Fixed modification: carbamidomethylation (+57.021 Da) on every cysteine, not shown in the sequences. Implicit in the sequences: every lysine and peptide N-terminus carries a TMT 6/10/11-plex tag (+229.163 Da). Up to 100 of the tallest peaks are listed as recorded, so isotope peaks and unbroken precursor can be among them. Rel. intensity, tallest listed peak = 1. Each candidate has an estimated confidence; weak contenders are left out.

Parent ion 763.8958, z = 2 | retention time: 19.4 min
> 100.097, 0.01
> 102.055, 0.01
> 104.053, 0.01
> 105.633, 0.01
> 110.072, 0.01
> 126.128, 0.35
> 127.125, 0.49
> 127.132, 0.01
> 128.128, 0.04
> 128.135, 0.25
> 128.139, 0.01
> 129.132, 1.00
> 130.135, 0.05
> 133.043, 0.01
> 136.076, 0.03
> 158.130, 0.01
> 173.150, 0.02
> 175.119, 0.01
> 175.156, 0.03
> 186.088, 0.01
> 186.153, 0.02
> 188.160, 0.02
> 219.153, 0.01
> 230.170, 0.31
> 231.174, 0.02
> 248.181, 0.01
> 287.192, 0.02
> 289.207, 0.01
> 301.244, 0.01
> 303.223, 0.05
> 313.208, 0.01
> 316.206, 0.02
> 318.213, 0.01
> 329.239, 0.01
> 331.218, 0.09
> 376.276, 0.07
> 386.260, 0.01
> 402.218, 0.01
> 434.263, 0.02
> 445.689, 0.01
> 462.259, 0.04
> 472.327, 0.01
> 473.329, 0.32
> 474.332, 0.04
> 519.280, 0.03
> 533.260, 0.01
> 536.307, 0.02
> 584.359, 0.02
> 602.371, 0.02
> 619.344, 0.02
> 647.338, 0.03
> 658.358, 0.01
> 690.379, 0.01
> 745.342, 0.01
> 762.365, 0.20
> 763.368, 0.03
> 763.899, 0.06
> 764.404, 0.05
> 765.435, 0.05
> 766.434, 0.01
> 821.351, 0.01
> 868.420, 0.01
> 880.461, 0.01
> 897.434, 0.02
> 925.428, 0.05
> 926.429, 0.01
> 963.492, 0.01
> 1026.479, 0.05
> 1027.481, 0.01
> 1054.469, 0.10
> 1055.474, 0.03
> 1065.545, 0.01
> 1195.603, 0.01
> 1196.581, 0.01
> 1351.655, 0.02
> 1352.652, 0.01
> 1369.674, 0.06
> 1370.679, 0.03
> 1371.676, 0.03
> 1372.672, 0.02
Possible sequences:
  TMGQDYEPK: very high, 99%
Modifications: only the fixed ones
Molecular formula: C61[13C]8H109N13[15N]2O21S
Share of listed intensity explained: 83%
Protein: Piwi-like protein 1 (piwil1, Q8UVX0)
Measured neutral mass: 1525.777 Da
Fragment matches: y1 (376.28) | y2 (473.33) | y3 (602.37) | y5 (880.46) | y7 (1065.55) | y8 (1196.58) | b1 (331.22) | b2 (462.26) | b3 (519.28) | b4 (647.34) | b6 (925.43) | b7 (1054.47) | y3-H2O (584.36) | b5-NH3 (745.34) | a1 (303.22) | a2 (434.26) | a4 (619.34) | a6 (897.43) | a7 (1026.48) | precursor++ (763.90) | int. GQ (186.09) | imm(E) (102.06) | imm(M) (104.05) | imm(Y) (136.08) | cleaved tag (230.17) | tag reporter (126.13) | tag reporter (127.13) | tag reporter (127.13) | tag reporter (128.13) | tag reporter (128.14) | tag reporter (128.14) | tag reporter (129.13) | tag reporter (130.14) | cleaved tag isotope (231.17) | y2 isotope (474.33) | precursor++ isotope (764.40) | b6 isotope (926.43) | a7 isotope (1027.48) | b7 isotope (1055.47)

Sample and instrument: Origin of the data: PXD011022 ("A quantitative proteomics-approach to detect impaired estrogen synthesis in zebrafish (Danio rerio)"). This one is from Danio rerio. Cleavage enzyme: trypsin. Mass spectrometer used: Q Exactive.